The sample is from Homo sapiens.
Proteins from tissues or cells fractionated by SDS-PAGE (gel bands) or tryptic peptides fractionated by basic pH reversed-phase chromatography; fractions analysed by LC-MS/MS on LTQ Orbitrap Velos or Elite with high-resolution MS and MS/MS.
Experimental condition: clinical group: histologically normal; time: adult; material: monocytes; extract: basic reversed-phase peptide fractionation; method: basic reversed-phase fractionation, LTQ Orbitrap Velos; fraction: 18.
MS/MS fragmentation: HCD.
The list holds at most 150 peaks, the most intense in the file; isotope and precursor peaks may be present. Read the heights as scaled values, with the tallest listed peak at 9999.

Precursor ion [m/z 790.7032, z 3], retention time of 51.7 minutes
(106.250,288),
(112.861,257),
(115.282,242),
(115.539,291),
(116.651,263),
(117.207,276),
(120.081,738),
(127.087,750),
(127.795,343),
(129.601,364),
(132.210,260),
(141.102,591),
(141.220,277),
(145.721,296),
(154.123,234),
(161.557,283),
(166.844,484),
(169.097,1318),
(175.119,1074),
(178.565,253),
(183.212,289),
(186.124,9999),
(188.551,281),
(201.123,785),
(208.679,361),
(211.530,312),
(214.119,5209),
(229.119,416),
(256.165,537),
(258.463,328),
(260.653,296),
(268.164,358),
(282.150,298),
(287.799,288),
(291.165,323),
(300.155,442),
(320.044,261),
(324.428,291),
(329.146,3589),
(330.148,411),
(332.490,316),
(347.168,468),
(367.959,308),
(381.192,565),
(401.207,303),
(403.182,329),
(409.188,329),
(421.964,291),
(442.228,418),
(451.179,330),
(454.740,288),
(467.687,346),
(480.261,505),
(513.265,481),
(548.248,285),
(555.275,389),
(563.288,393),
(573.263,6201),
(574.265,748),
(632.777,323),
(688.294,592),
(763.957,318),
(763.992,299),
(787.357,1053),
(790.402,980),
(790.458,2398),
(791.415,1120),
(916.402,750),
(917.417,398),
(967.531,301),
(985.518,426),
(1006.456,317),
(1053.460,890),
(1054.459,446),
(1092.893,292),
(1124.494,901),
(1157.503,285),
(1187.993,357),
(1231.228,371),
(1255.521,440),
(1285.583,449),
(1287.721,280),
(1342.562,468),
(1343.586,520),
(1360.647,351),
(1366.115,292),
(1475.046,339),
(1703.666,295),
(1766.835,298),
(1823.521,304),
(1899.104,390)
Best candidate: NVDIATTEALSMAHEVDPEGDR
Estimated probability: 99%
PTMs: none; Calculated mass: 2369.0805 Da; Explained intensity: 55%; Backbone bonds with an ion: 13 of 21; Protein: Interferon-induced GTP-binding protein Mx2 (MX2, P20592); Species: Homo sapiens; Measured neutral mass: 2369.088 Da; Order taken from the database: N1-V2, T6-L10, S11-M12, P18-E19, G20-D21
Assigned peaks: {"175.12": "y1", "186.12": "a2", "201.12": "LS internal", "214.12": "b2", "229.12": "DI internal", "300.16": "DIA internal", "329.15": "b3", "330.15": "b3 13C", "347.17": "y3", "403.18": "ATTE internal", "442.23": "b4", "513.27": "b5", "573.26": "y5", "574.27": "y5 13C", "688.29": "y6", "787.36": "y7", "916.40": "y8", "1053.46": "y9", "1054.46": "y9 13C", "1124.49": "y10", "1342.56": "y12"}